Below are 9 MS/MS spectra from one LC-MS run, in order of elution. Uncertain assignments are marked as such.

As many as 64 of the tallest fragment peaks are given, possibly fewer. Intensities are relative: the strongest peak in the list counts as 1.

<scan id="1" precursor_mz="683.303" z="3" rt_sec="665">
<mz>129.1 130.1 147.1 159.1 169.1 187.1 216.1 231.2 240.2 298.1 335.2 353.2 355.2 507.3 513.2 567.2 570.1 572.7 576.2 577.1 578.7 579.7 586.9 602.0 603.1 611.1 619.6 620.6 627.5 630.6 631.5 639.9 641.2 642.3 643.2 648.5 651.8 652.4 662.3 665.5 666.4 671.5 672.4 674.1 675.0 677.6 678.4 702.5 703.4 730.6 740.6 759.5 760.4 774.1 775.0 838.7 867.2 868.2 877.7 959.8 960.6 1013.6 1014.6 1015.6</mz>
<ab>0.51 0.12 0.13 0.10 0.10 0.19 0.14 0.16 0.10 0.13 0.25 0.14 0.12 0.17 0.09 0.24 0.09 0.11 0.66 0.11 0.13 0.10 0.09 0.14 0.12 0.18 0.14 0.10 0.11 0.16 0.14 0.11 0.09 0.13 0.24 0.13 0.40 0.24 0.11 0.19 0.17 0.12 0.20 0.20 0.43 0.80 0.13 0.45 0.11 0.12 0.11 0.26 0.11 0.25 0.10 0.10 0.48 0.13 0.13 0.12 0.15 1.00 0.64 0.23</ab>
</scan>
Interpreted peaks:
mz,ion
129.1,y(1)-H2O
147.1,y(1)
159.1,a(2)
169.1,b(2)-H2O
187.1,b(2)
298.1,b(3)-H2O
355.2,b(4)-H2O
662.3,y(5)
677.6,precursor-H2O 3+
730.6,y(12) 2+
759.5,y(6)
760.4,y(6) 13C
774.1,y(13) 2+
838.7,y(14) 2+
867.2,y(15) 2+
First choice: EGEGESDKAEEKPAEE[+57.0215]EK [15%] / EGEGESDKAEEKPAE[+57.0215]EEK [15%] / EGEGESDKAEEKPAEEE[+57.0215]K [15%] / EGEGESDKAEE[+57.0215]KPAEEEK [10%]

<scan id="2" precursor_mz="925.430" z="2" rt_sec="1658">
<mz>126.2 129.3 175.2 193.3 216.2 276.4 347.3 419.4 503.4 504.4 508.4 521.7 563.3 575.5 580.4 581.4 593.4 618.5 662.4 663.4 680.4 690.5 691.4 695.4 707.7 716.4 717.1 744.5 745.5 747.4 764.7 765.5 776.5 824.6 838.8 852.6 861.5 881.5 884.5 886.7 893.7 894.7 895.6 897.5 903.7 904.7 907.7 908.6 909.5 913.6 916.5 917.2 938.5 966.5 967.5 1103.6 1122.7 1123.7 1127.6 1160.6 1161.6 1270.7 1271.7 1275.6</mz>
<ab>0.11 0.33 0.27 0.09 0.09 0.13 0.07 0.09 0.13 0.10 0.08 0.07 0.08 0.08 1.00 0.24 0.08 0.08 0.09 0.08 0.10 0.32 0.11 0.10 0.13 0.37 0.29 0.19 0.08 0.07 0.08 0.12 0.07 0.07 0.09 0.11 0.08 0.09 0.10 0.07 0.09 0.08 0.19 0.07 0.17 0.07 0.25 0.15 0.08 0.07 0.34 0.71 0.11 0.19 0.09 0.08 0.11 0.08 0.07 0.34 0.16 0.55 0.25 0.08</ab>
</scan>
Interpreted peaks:
mz,ion
129.3,a(1)
175.2,y(1)
276.4,a(2)
419.4,b(3)
563.3,y(5)-NH3
575.5,b(4)
580.4,y(5)
581.4,y(5) 13C
662.4,a(5)
690.5,b(5)
691.4,b(5) 13C
695.4,y(6)
716.4,y(13) 2+
747.4,b(6)
884.5,b(7)
913.6,a(8)
916.5,precursor-H2O 2+
966.5,y(9)
967.5,y(9) 13C
1103.6,y(10)
1127.6,a(10)
1160.6,y(11)
1161.6,y(11) 13C
1270.7,b(11)
1271.7,b(11) 13C
1275.6,y(12)
First choice: [+57.0215]-VFDRDGHGTIDSGNFR [65%]

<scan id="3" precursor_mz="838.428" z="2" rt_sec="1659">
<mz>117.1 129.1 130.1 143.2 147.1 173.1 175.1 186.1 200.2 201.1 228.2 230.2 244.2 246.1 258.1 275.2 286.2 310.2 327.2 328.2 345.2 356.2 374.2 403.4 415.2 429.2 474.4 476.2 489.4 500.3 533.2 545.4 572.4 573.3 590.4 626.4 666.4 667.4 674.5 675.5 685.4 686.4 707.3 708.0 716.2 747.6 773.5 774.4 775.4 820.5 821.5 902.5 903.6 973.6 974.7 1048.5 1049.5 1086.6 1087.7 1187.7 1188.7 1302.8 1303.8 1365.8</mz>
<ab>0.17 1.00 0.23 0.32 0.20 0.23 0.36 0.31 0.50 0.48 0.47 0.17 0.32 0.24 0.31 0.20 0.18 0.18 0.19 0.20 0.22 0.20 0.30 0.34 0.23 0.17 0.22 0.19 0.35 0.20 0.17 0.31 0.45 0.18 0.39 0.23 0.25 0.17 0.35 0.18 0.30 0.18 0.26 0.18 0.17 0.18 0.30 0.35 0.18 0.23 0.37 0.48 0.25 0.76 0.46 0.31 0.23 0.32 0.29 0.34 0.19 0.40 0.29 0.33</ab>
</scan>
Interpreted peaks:
mz,ion
117.1,a(1)
129.1,y(1)-H2O
147.1,y(1)
228.2,b(2)-H2O
246.1,b(2)
275.2,y(2)
356.2,b(3)-H2O
374.2,b(3)
403.4,y(3)
474.4,y(4)
489.4,b(4)
545.4,y(5)
572.4,b(5)-H2O
590.4,b(5)
674.5,y(6)
675.5,y(6) 13C
685.4,b(6)-H2O
716.2,y(13) 2+
773.5,y(7)
774.4,b(7)
775.4,b(7) 13C
902.5,y(8)
903.6,y(8) 13C
973.6,y(9)
974.7,y(9) 13C
1086.6,y(10)
1187.7,y(11)
1188.7,y(11) 13C
1302.8,y(12)
1303.8,y(12) 13C
First choice: [+57.0215]-STQDTLAEVEAAKQK [70%]

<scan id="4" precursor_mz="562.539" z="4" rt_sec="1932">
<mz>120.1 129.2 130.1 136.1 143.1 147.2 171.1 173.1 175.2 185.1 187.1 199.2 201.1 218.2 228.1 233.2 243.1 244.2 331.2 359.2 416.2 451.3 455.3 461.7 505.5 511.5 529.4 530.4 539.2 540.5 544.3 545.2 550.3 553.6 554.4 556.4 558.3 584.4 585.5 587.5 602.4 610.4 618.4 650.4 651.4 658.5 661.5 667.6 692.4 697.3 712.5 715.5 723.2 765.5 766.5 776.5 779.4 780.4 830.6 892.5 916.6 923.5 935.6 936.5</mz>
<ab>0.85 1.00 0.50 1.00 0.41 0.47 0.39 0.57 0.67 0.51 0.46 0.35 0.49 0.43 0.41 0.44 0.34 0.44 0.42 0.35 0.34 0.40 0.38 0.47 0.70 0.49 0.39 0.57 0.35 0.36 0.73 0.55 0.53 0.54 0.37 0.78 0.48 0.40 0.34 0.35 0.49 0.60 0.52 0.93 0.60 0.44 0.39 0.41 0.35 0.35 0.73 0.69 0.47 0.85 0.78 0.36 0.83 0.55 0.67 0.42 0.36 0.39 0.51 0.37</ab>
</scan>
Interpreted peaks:
mz,ion
147.2,y(1)
218.2,y(2)
331.2,b(3)
558.3,y(5)
587.5,y(11) 2+
602.4,b(6)
667.6,y(12) 2+
715.5,b(7)
First choice: KSDIASLPTC[+57.0215]VEATTNPKDAK selected as M+1 [99%]
PTMs: carbamidomethylation on C10
Elemental formula: C94H160N26O35S

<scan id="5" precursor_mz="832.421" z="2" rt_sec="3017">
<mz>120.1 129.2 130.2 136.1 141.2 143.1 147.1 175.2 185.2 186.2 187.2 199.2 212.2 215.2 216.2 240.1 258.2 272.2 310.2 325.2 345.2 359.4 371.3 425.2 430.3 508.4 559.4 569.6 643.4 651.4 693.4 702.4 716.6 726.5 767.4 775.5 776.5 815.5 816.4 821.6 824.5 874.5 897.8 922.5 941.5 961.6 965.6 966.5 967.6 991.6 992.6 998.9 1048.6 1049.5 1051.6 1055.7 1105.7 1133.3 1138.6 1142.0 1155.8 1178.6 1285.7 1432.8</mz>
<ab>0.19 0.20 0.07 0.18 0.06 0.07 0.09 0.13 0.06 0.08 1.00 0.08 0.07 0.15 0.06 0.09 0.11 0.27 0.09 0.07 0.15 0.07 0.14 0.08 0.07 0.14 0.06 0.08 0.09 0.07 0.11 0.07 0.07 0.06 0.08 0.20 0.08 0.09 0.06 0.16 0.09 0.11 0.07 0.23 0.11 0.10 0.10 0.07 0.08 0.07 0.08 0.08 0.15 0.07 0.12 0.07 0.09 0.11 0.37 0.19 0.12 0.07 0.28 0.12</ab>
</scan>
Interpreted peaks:
mz,ion
129.2,y(1)-H2O
136.1,imm(Y)
147.1,y(1)
240.1,b(2)-H2O
258.2,b(2)
310.2,y(2)
371.3,b(3)
425.2,y(3)
651.4,y(5)
767.4,y(13) 2+
965.6,y(8)
966.5,y(8) 13C
1178.6,y(10)
First choice: EQLNNVNAELLDYK selected as M+1 [90%]
PTMs: none
Elemental formula: C72H115N19O26

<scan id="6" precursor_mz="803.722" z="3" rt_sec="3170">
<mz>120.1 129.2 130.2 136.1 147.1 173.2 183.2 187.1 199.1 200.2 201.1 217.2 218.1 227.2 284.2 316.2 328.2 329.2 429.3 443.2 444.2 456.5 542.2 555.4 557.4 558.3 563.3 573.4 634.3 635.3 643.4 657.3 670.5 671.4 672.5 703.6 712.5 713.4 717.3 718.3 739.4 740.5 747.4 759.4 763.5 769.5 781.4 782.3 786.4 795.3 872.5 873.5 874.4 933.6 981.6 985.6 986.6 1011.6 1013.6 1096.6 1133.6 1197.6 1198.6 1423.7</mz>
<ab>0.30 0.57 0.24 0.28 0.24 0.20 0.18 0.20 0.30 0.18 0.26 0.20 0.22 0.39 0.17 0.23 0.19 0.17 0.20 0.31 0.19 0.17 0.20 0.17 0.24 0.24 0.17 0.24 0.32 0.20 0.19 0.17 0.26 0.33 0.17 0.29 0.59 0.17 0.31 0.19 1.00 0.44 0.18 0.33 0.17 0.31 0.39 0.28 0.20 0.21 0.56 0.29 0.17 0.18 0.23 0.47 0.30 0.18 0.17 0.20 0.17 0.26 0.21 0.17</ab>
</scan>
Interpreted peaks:
mz,ion
129.2,y(1)-H2O
147.1,y(1)
199.1,b(2)-H2O
201.1,y(2)-NH3
217.2,b(2)
218.1,y(2)
316.2,b(3)
555.4,b(5)-H2O
563.3,y(5)
573.4,b(5)
634.3,y(6)
657.3,b(11) 2+
703.6,y(13)-H2O 2+
712.5,y(13) 2+
759.4,b(6)
781.4,y(7)
872.5,b(7)
873.5,b(7) 13C
981.6,y(9)
985.6,b(8)
986.6,b(8) 13C
1096.6,y(10) or y(19) 2+
1197.6,y(11)
1198.6,y(11) 13C
1423.7,y(13)
First choice: SEVKEWILPETDSIM[+15.9949]ASEEAK selected as M+1 [99%]
PTMs: oxidation on M15
Elemental formula: C104H166N24O39S

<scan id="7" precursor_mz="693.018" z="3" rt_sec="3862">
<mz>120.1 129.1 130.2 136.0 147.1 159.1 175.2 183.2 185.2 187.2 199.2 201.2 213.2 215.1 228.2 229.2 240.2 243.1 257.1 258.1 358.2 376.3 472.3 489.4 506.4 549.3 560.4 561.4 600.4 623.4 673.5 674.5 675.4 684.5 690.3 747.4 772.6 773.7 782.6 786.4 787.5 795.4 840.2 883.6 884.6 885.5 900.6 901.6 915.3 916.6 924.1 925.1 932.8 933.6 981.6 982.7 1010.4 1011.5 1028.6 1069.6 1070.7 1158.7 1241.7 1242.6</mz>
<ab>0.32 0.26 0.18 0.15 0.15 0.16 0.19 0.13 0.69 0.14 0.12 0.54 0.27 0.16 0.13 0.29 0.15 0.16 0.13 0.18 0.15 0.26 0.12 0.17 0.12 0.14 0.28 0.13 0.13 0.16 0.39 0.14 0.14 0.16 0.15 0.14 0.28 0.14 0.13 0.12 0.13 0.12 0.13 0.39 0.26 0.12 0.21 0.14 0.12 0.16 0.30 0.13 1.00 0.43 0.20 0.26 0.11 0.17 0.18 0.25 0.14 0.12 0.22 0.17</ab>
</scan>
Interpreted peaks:
mz,ion
159.1,imm(W)
175.2,y(1)
185.2,a(2)
201.2,y(3) 2+
213.2,b(2)
472.3,y(4)
600.4,y(5)
782.6,y(13) 2+
786.4,y(6)
840.2,y(14) 2+
883.6,y(7)
884.6,y(7) 13C
932.8,y(17) 2+
1069.6,y(8)
1070.7,y(8) 13C
1241.7,y(10)
1242.6,y(10) 13C
First choice: IVGGADANHGDWPWQALLR selected as M+1 [98%]
PTMs: none
Elemental formula: C94H138N28O26

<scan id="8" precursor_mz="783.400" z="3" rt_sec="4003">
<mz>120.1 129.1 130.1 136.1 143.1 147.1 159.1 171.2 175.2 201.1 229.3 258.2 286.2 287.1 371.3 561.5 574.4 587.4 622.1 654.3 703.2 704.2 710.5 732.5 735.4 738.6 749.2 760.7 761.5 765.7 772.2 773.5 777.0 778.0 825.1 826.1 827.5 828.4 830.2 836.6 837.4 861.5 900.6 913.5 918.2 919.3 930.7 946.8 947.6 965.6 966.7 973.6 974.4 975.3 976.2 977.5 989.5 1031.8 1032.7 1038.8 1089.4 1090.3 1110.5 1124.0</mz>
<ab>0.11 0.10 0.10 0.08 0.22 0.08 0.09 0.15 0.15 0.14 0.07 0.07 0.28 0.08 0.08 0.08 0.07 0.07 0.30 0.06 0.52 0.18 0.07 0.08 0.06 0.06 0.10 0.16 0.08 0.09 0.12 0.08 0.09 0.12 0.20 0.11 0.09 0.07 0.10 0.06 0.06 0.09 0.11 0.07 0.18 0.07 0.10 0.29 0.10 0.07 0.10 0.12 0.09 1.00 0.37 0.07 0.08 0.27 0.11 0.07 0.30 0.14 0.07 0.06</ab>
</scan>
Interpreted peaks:
mz,ion
136.1,imm(Y)
143.1,a(2)
159.1,imm(W)
171.2,b(2)
175.2,y(1)
258.2,a(3)
286.2,b(3)
371.3,a(4)
561.5,y(9) 2+
574.4,y(4)-NH3
703.2,y(12) 2+
760.7,y(13) 2+
825.1,y(14) 2+
918.2,y(15) 2+
946.8,y(16) 2+
975.3,y(17) 2+
1031.8,y(18) 2+
1089.4,y(19) 2+
First choice: GLDLGGWEDGLLGPNYVPYRR selected as M+1 [99%]
PTMs: none
Elemental formula: C107H159N29O31

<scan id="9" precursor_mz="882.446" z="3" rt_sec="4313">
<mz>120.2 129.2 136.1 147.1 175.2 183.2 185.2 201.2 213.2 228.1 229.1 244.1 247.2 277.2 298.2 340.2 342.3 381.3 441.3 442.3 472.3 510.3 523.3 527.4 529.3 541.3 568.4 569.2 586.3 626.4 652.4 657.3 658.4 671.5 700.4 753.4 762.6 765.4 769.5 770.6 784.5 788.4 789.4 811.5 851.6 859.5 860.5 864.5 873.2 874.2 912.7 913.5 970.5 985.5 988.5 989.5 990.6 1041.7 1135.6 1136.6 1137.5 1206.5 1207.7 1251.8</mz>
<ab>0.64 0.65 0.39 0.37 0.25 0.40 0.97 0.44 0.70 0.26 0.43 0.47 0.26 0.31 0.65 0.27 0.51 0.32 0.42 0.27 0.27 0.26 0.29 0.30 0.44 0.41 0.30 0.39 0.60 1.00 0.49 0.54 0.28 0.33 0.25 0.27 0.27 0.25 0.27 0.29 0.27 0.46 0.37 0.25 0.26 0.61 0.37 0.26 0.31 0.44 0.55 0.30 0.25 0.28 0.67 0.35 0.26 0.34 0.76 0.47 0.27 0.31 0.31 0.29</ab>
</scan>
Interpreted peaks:
mz,ion
120.2,imm(F)
129.2,y(1)-H2O
147.1,y(1)
185.2,a(2)
213.2,b(2)
342.3,b(3)
381.3,y(3)
441.3,b(4)
510.3,y(4)
568.4,y(9) 2+
657.3,y(5)
658.4,y(5) 13C
769.5,b(7)
788.4,y(6)
811.5,y(21) 3+
859.5,y(7)
860.5,y(7) 13C
970.5,y(8)-H2O
985.5,b(18)-H2O 2+
988.5,y(8)
989.5,y(8) 13C
1135.6,y(9)
1136.6,y(9) 13C
1206.5,y(10)
First choice: LVEVVKTPELSNEAFEAMFEFSK selected as M+1 [98%]
PTMs: none
Elemental formula: C121H186N26O38S

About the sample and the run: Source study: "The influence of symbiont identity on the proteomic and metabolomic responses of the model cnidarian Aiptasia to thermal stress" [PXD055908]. The material is from Exaiptasia diaphana. Host fraction separated from symbionts by centrifugation, freeze-dried; proteins from metabolite-extraction pellet by filter-aided prep (SDC, reduction, alkylation, trypsin), C18 desalting; nanoLC C18 gradient, Orbitrap Fusion Lumos DDA top-20 HCD, ion-trap MS2. Recorded for this sample: material: host tissue fraction (symbionts removed). Proteins were cut into peptides with trypsin. Measured on Orbitrap Fusion Lumos (HCD). Low-resolution MS/MS; allow 0.5 m/z on fragment masses.